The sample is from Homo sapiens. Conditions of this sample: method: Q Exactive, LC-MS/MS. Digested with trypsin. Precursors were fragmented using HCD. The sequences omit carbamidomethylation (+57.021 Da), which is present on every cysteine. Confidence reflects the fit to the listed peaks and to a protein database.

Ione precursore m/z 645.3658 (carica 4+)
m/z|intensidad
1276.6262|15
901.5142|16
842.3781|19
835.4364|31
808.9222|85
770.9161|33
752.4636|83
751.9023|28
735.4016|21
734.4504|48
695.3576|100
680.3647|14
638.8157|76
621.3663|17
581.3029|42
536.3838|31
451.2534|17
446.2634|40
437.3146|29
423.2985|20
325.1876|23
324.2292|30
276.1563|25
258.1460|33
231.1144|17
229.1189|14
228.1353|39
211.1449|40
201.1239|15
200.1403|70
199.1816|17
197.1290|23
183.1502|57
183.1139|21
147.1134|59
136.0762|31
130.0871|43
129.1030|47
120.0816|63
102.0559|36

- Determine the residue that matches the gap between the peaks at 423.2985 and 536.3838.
  Observed difference: 113.0853. Matching residue: leucine or isoleucine (L/I). Residue mass: 113.0841.

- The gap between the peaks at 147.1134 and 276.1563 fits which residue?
  Between the peaks lies a gap of 129.0429, matching glutamate (E), for which the residue mass is 129.0426.

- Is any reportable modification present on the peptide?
  No modifications to list.

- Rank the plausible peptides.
  VPLLLSEPINIIDALEMRDAVEK
Confidence: 0.98
Next best: none

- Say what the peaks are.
  y1: 147.1134
y2: 276.1563
y4: 446.2634
y10^2: 581.3029
y11: 1276.6262
y11^2: 638.8157
y12^2: 695.3576
y13^2: 751.9023
y14^2: 808.9222
b2: 197.1290
b4: 423.2985
b5: 536.3838
b7: 752.4636
y1-H2O: 129.1030
y1-NH3: 130.0871
y2-H2O: 258.1460
b7-H2O: 734.4504
int LS-H2O: 183.1139
int PL-CO: 183.1502
int IN-CO: 200.1403
int LS: 201.1239
int PL: 211.1449
int IN: 228.1353
int ID: 229.1189
int PLL: 324.2292
int PIN: 325.1876
int PLLL: 437.3146
imm(E): 102.0559

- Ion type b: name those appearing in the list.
  b2, b4, b5 and b7.

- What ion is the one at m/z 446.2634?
  m/z 446.2634 is assigned as y4, that is, the last 4 residues (AVEK), charge 1+.

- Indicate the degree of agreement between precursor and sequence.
  The calculated m/z is 645.3595, so the error is +9.8 ppm.

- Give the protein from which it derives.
  Apolipoprotein B-100 (APOB, P04114), residues 2026 to 2048.